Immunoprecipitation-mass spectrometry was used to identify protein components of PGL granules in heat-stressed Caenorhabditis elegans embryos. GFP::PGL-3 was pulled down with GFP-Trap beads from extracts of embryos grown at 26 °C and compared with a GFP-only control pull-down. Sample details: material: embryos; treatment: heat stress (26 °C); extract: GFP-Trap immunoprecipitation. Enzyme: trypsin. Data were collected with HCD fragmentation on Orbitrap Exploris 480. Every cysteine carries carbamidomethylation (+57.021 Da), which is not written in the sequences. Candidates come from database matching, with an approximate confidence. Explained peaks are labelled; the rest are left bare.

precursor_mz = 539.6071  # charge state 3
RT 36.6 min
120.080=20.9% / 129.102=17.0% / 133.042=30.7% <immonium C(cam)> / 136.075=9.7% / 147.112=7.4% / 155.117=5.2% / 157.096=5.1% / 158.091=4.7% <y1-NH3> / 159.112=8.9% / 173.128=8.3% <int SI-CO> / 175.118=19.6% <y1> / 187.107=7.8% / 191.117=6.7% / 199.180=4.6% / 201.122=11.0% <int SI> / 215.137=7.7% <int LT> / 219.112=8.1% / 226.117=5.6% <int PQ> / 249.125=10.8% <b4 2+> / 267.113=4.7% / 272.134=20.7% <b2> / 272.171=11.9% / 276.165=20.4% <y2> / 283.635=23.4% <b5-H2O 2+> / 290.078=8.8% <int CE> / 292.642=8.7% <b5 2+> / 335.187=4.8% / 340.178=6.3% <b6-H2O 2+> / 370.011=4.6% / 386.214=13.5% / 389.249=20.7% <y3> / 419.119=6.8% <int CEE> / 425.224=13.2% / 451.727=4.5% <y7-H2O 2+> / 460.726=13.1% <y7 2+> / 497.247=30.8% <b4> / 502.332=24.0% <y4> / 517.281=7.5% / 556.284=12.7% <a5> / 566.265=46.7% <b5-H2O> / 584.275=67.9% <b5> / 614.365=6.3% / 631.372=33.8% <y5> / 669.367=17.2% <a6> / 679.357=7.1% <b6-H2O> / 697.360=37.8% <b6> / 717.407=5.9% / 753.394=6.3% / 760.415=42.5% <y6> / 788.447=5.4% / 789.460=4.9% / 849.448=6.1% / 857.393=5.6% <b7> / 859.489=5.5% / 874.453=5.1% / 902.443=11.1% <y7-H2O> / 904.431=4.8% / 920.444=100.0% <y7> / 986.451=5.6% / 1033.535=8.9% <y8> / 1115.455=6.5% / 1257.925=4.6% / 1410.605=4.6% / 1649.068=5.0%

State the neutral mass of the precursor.
The expression (m/z − 1.00728) × 3 evaluates to 1615.799 Da.

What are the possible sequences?
RDPQSICEELLTR (secure)

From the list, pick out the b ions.
b2, b4, b5, b6 and b7.

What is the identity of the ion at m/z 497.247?
m/z 497.247 is due to b4, that is, the first 4 residues (RDPQ), charge 1+.

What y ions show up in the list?
y1, y2, y3, y4, y5, y6, y7 and y8.